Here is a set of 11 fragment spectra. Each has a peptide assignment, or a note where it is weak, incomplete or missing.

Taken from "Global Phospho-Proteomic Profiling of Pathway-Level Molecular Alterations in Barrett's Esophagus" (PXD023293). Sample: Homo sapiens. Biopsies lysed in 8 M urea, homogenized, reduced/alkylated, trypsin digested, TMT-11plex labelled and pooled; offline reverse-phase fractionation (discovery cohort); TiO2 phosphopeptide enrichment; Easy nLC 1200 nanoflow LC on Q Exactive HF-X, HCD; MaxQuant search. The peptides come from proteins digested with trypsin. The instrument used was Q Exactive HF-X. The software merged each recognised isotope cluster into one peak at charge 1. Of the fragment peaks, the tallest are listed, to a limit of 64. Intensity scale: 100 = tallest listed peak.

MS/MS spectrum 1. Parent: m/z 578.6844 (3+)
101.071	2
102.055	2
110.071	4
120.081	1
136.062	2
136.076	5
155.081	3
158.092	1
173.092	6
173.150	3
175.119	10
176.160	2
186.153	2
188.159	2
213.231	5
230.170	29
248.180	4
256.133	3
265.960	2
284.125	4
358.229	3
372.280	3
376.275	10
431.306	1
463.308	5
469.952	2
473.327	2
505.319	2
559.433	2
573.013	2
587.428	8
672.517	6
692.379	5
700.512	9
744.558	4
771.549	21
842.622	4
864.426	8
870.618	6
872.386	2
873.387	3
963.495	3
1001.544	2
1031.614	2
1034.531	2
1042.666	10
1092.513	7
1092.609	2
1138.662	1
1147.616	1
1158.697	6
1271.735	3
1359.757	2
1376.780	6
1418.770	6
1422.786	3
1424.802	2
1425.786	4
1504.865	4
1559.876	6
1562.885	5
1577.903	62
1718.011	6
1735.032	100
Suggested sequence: [TMT6plex]-K[TMT6plex]LAVGDNN[Deamidated]SK[TMT6plex]
Confidence: 0.65
Close rivals: [TMT6plex]-K[TMT6plex]LAVGDN[Deamidated]NSK[TMT6plex] - 0.30
Organism: Homo sapiens
Marked peaks for the leading candidate: 376.275 y1+, 463.308 y2+, 692.379 y4+, 864.426 y6+, 963.495 y7+, 1034.531 y8+, 1147.616 y9+, 587.428 b1+, 700.512 b2+, 771.549 b3+, 870.618 b4+, 1042.666 b6+, 1271.735 b8+, 559.433 a1+, 672.517 a2+, 842.622 a4+, 573.013 prec-NH3+++, 230.170 intact tag

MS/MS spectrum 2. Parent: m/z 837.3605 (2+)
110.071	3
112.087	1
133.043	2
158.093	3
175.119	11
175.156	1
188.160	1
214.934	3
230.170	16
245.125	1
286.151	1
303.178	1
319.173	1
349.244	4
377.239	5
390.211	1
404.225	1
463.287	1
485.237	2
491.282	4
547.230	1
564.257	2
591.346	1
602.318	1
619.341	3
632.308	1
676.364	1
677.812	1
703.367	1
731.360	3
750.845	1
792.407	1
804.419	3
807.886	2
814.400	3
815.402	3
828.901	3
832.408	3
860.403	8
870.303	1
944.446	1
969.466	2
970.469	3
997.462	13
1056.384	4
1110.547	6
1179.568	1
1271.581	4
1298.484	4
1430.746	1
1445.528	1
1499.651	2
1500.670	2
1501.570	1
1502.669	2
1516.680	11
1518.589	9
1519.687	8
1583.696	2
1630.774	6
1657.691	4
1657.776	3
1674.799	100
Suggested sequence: [TMT6plex]-FNQGQC[Carbamidomethyl]C[Carbamidomethyl]C[Carbamidomethyl]AGSR
Confidence: 0.90
Close rivals: none found
Monoisotopic mass: 1672.7071 Da | Backbone bonds with an ion: 8 of 11 | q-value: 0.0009 | Organism: Homo sapiens | Order taken from the database: G10-S11
Marked peaks: 175.119 y1+, 319.173 y3+, 390.211 y4+, 870.303 y7+, 377.239 b1+, 491.282 b2+, 619.341 b3+, 676.364 b4+, 804.419 b5+, 158.093 y1-NH3+, 245.125 y2-NH3+, 602.318 b3-NH3+, 349.244 a1+, 463.287 a2+, 591.346 a3+, 112.087 R-NH3 immonium, 133.043 C(cam) immonium, 230.170 intact tag

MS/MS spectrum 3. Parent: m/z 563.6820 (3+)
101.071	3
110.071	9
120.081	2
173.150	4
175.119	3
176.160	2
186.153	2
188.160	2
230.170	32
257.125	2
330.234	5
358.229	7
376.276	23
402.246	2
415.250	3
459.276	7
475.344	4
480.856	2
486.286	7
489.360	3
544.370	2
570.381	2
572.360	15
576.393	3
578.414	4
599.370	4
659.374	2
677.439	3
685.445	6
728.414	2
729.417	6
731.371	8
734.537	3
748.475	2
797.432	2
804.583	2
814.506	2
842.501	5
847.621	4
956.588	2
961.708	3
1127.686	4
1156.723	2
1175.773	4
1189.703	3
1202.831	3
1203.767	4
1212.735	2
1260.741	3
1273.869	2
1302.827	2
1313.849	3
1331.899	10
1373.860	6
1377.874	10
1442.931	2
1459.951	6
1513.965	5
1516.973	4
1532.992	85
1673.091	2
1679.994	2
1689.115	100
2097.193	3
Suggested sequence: [TMT6plex]-SAALIQQATTVK[TMT6plex]
Confidence: 0.90
Close rivals: none found
Monoisotopic mass: 1688.0238 Da | Backbone bonds with an ion: 8 of 11 | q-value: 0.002 | Organism: Homo sapiens | Order taken from the database: S1-A3
Marked peaks: 376.276 y1+, 475.344 y2+, 576.393 y3+, 677.439 y4+, 748.475 y5+, 459.276 b3+, 572.360 b4+, 685.445 b5+, 101.071 Q immonium, 230.170 intact tag

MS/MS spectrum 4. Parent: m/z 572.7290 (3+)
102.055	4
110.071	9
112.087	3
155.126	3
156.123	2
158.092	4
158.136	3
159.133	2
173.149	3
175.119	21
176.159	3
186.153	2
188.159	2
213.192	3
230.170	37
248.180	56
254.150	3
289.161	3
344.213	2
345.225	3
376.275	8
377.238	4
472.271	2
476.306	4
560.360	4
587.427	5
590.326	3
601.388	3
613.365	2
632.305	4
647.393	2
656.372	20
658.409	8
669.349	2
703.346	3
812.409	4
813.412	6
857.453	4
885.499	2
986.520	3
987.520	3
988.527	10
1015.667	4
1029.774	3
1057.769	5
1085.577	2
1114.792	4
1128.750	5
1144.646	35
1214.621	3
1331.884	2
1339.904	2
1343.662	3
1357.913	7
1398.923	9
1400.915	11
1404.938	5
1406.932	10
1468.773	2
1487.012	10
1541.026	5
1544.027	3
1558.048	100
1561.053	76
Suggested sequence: [TMT6plex]-K[TMT6plex]LK[TMT6plex]GPQK[TMT6plex] as its M+1 isotope
Confidence: 0.80
Close rivals: something unlisted - 0.20
Marked peaks: 376.275 y1+, 601.388 y3+, 658.409 y4+, 1015.667 y5+, 1128.750 y6+, 587.427 b1+, 1057.769 b3+, 1114.792 b4+, 1339.904 b6+, 1029.774 a3+, 230.170 intact tag

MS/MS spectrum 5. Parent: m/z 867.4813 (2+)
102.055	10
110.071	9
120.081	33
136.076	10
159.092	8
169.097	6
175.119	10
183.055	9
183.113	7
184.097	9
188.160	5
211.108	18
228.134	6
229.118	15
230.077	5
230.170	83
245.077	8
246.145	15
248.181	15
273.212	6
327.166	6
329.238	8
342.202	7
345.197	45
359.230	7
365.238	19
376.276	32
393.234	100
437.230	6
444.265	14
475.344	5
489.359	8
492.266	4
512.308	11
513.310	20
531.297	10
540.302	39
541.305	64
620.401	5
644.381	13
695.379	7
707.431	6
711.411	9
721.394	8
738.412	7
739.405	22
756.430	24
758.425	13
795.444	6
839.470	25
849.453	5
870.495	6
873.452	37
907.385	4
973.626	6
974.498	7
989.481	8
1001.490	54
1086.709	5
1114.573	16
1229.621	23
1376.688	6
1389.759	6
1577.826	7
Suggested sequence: [TMT6plex]-N[Deamidated]FATSLYSMIK[TMT6plex]
Confidence: 0.90
Close rivals: none found
Monoisotopic mass: 1732.9475 Da | Backbone bonds with an ion: 7 of 10 | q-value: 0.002 | Organism: Homo sapiens | Order taken from the database: A3-L6
Marked peaks: 376.276 y1+, 489.359 y2+, 620.401 y3+, 707.431 y4+, 870.495 y5+, 1389.759 y10+, 695.379 y10++, 345.197 b1+, 492.266 b2+, 120.081 F immonium, 136.076 Y immonium, 230.170 intact tag

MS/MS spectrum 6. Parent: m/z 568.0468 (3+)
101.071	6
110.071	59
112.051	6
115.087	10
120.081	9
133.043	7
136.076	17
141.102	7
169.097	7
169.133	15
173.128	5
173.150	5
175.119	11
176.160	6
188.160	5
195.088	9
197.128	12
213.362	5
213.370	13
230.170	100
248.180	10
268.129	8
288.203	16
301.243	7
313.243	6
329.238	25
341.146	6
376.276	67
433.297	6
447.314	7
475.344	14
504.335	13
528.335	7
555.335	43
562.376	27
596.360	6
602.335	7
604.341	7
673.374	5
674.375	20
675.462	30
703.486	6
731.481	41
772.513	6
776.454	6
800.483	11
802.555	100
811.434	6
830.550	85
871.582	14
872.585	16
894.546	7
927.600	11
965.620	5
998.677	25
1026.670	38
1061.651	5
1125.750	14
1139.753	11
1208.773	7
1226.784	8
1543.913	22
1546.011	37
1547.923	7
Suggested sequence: [TMT6plex]-SK[TMT6plex]GVPVISVK[TMT6plex] as its M+1 isotope
Confidence: 0.99
Close rivals: none found
Monoisotopic mass: 1700.1169 Da | Backbone bonds with an ion: 7 of 9 | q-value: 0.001 | Organism: Homo sapiens | Order taken from the database: S1-G3
Marked peaks: 376.276 y1+, 475.344 y2+, 562.376 y3+, 675.462 y4+, 871.582 y6+, 731.481 b3+, 830.550 b4+, 927.600 b5+, 1026.670 b6+, 1139.753 b7+, 1226.784 b8+, 1208.773 b8-H2O+, 703.486 a3+, 802.555 a4+, 998.677 a6+, 230.170 intact tag, 872.585 y6+ M+1

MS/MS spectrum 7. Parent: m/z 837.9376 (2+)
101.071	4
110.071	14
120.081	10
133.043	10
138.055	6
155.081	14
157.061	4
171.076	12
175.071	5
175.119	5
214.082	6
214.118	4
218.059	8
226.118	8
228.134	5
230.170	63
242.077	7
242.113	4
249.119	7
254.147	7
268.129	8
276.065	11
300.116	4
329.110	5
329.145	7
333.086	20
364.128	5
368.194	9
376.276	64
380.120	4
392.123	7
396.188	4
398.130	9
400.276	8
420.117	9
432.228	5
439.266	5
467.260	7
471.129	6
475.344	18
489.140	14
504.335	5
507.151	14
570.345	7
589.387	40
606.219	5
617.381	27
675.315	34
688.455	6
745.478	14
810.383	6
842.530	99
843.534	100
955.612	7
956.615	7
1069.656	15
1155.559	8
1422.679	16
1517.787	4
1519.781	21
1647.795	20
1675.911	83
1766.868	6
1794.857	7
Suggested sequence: SSGC[Carbamidomethyl]DVNLPGVNVK[TMT6plex]
Confidence: 0.99
Close rivals: none found
Monoisotopic mass: 1673.8610 Da | Backbone bonds with an ion: 11 of 13 | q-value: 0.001 | Organism: Homo sapiens | Order taken from the database: G3-C4
Marked peaks: 376.276 y1+, 475.344 y2+, 589.387 y3+, 688.455 y4+, 745.478 y5+, 842.530 y6+, 955.612 y7+, 1069.656 y8+, 175.071 b2+, 392.123 b4+, 507.151 b5+, 606.219 b6+, 157.061 b2-H2O+, 214.082 b3-H2O+, 489.140 b5-H2O+, 364.128 a4+, 329.145 int(DVN), 333.086 int(GC[Carbamidomethyl]D), 368.194 int(PGVN), 420.117 int(SGC[Carbamidomethyl]D), 467.260 int(PGVNV), 133.043 C(cam) immonium, 230.170 intact tag, 843.534 y6+ M+1, 956.615 y7+ M+1

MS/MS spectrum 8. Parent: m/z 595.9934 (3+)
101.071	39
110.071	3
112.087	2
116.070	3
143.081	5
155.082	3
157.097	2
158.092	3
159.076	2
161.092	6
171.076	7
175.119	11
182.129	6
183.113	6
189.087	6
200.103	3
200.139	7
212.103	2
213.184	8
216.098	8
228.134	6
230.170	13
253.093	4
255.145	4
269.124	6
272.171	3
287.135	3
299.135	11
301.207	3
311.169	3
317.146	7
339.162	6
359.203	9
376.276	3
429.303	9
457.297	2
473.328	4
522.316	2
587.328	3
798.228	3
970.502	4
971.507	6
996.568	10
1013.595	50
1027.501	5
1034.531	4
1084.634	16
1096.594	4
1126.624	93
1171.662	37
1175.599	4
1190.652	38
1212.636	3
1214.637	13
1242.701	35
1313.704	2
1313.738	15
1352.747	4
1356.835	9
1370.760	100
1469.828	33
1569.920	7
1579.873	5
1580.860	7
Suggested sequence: TSQVGAASAPAK[TMT6plex]ESPR
Confidence: 0.99
Close rivals: none found
Monoisotopic mass: 1784.9584 Da | Backbone bonds with an ion: 11 of 15 | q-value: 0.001 | Organism: Homo sapiens | Order taken from the database: T1-S2, P10-E13
Marked peaks: 175.119 y1+, 272.171 y2+, 359.203 y3+, 1013.595 y7+, 1084.634 y8+, 1171.662 y9+, 1242.701 y10+, 1313.738 y11+, 1370.760 y12+, 1469.828 y13+, 189.087 b2+, 317.146 b3+, 158.092 y1-NH3+, 255.145 y2-NH3+, 996.568 y7-NH3+, 1352.747 y12-H2O+, 1579.873 y14-H2O+, 1580.860 y14-NH3+, 171.076 b2-H2O+, 299.135 b3-H2O+, 161.092 a2+, 143.081 int(AA), 157.097 int(VG), 159.076 int(AS), 200.103 int(GAA), 200.139 int(QV-CO), 216.098 int(SQ), 228.134 int(QV), 287.135 int(GAAS), 429.303 int(AK[TMT6plex]), 101.071 Q immonium, 112.087 R-NH3 immonium, 230.170 intact tag

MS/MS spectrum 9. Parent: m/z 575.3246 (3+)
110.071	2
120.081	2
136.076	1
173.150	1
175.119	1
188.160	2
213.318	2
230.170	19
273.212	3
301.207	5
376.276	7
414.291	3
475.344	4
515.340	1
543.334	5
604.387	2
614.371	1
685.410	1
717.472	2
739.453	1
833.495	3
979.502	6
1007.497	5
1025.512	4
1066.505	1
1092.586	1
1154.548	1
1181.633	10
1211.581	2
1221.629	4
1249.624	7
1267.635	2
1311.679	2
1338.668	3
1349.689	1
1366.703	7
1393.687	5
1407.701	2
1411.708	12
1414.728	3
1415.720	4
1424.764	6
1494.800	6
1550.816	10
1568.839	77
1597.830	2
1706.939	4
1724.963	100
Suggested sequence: [TMT6plex]-ALEAANGELEVK[TMT6plex] with a sodium ion in place of a proton (+21.982 Da) (unlocalised)
Confidence: 0.90
Close rivals: none found
Organism: Homo sapiens
Marked peaks: 376.276 y1+, 475.344 y2+, 604.387 y3+, 717.472 y4+, 1181.633 y9+, 301.207 b1+, 414.291 b2+, 543.334 b3+, 614.371 b4+, 685.410 b5+, 1007.497 b8+, 1249.624 b10+, 1092.586 y8-H2O+, 273.212 a1+, 515.340 a3+, 979.502 a8+, 1221.629 a10+, 230.170 intact tag

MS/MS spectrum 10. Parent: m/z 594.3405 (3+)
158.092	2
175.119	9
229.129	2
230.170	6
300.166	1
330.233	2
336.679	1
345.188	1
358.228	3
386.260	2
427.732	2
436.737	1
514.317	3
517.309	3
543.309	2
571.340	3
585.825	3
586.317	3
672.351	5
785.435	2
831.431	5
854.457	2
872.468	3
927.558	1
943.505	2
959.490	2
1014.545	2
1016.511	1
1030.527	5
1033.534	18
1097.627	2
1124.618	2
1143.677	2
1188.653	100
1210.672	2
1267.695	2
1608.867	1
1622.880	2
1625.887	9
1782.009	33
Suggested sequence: [TMT6plex]-GVQGP[Oxidation]P[Oxidation]GPAGK[TMT6plex]P[Oxidation]GR
Confidence: 0.40
Close rivals: something unlisted - 0.60
Marked peaks: 175.119 y1+, 345.188 y3+, 927.558 y7+, 1097.627 y9+, 1210.672 y10+, 1267.695 y11+, 386.260 b2+, 514.317 b3+, 571.340 b4+, 854.457 b7+, 158.092 y1-NH3+, 230.170 intact tag

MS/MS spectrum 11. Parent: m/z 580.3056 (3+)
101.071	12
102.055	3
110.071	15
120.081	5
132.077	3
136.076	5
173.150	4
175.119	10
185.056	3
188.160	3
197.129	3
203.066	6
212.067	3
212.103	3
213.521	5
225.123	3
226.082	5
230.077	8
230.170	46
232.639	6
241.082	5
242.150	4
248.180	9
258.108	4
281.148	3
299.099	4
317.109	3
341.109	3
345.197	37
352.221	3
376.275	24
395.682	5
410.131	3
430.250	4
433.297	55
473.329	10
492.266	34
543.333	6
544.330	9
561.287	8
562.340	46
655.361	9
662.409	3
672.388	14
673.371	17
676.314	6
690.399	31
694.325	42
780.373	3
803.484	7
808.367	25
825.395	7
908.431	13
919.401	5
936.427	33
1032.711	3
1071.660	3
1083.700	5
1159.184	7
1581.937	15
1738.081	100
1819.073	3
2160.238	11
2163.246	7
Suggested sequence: [TMT6plex]-N[Deamidated]FSDNQLQEGK[TMT6plex]
Confidence: 0.99
Close rivals: none found
Monoisotopic mass: 1737.8939 Da | Backbone bonds with an ion: 9 of 10 | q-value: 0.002 | Organism: Homo sapiens | Order taken from the database: S3-D4
Marked peaks: 376.275 y1+, 433.297 y2+, 562.340 y3+, 690.399 y4+, 803.484 y5+, 345.197 b1+, 492.266 b2+, 694.325 b4+, 808.367 b5+, 936.427 b6+, 544.330 y3-H2O+, 672.388 y4-H2O+, 673.371 y4-NH3+, 561.287 b3-H2O+, 676.314 b4-H2O+, 919.401 b6-NH3+, 780.373 a5+, 908.431 a6+, 185.056 int(SD-H2O), 203.066 int(SD), 230.077 int(DN), 242.150 int(QL), 258.108 int(QE), 299.099 int(SDN-H2O), 317.109 int(SDN), 101.071 Q immonium, 102.055 E immonium, 120.081 F immonium, 230.170 intact tag